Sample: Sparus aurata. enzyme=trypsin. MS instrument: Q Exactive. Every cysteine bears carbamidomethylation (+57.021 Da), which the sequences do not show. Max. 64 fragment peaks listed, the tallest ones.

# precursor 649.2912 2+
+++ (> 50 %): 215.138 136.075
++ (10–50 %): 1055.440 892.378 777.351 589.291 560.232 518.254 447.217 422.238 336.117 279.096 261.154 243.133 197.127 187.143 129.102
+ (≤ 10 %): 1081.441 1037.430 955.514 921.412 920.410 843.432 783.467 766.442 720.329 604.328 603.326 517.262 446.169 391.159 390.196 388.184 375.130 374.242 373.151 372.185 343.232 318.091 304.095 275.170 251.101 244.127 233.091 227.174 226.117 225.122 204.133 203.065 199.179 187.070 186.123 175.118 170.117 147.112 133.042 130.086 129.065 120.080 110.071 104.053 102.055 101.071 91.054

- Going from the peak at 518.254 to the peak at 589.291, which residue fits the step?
  Observed difference: 71.037. Matching residue: alanine (A). Residue mass: 71.037.

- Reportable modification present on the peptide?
  No reportable modification.

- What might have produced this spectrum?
  1. EIYDGMAAGENK: firm

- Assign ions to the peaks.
  215.138 is a(2) | 136.075 is imm Y | 589.291 is y(6) | 1055.440 is y(10) | 777.351 is y(8) | 892.378 is y(9) | 518.254 is y(5) | 447.217 is y(4) | 129.102 is y(1)-H2O | 261.154 is y(2) | 336.117 is int. YDG | 243.133 is b(2) | 279.096 is int. YD | 560.232 is b(5)-H2O | 147.112 is y(1) | 129.065 is int. AG | 102.055 is a(1) | 720.329 is y(7) | 251.101 is int. YD-CO | 130.086 is y(1)-NH3 | 225.122 is b(2)-H2O | 244.127 is y(2)-NH3 | 304.095 is int. DGM | 388.184 is b(3)-H2O | 390.196 is y(3) | 104.053 is imm M | 101.071 is int. AG-CO | 372.185 is y(3)-H2O | 375.130 is int. DGMA | 187.070 is int. GE